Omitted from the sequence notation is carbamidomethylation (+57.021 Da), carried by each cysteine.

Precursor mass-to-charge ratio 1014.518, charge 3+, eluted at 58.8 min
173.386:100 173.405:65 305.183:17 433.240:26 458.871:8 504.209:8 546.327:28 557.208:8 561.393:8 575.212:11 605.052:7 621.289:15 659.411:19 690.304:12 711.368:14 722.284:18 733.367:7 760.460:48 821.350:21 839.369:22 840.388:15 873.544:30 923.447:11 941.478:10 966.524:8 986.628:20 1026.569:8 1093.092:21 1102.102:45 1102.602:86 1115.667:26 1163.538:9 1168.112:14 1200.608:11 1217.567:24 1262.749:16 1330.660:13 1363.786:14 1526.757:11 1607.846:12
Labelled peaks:
y3	305.183
y4	433.240
b5-H2O	504.209
y5	546.327
b6	621.289
y6	659.411
y7	760.460
b8-H2O	821.350
b8	839.369
y8	873.544
y9	986.628
y21-H2O++	1093.092
y21++	1102.102
y21++ isotope	1102.602
y10	1115.667
b12	1163.538
y11	1262.749
y12	1363.786
y14	1607.846
Peptide call: ESSAFVSMPGGLGTLDETFELLTLLQTGK
Confidence: very strong
Modified residues: none
Intensity explained: 56%
Bond coverage: 14 of 28

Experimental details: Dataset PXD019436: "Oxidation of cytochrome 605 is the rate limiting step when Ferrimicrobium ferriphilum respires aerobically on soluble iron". Sample from Ferrimicrobium acidiphilum DSM 19497. The sample: run type: fraction series; strain: DSM 19497; material: cells; fraction: basic reverse phase fraction 04. Protease for the digest: trypsin. Fragmentation was carried out by HCD, with Orbitrap Fusion as the instrument.